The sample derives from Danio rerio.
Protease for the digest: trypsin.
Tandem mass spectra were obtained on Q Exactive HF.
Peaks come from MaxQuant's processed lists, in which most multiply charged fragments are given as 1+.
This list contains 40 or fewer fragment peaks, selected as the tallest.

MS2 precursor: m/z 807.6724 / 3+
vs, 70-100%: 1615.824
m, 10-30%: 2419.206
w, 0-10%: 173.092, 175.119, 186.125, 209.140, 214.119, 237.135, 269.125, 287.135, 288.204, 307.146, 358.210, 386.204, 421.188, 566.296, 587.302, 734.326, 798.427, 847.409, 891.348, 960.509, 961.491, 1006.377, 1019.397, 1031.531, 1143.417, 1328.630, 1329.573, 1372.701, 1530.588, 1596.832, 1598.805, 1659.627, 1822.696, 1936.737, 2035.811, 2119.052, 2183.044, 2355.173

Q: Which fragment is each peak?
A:
- y15, 1936.737
- y16, 2035.811
- y12, 1530.588
- b3, 287.135
- y14, 1822.696
- a4, 358.210
- b4, 386.204
- b3-H2O, 269.125
- y7, 1006.377
- y2, 307.146
- y13, 1659.627
- b2, 173.092
- y3, 421.188
- y6, 891.348

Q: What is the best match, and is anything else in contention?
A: ATNVVNYEGGSWHDYC[Carbamidomethyl]FNC[Carbamidomethyl]K (confidence 0.99)

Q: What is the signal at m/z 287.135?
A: The ion b3 accounts for m/z 287.135: the first 3 residues (ATN), charge 1+.

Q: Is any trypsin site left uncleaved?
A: Missed cleavages: none.

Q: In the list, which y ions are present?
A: y2, y3, y6, y7, y12, y13, y14, y15 and y16.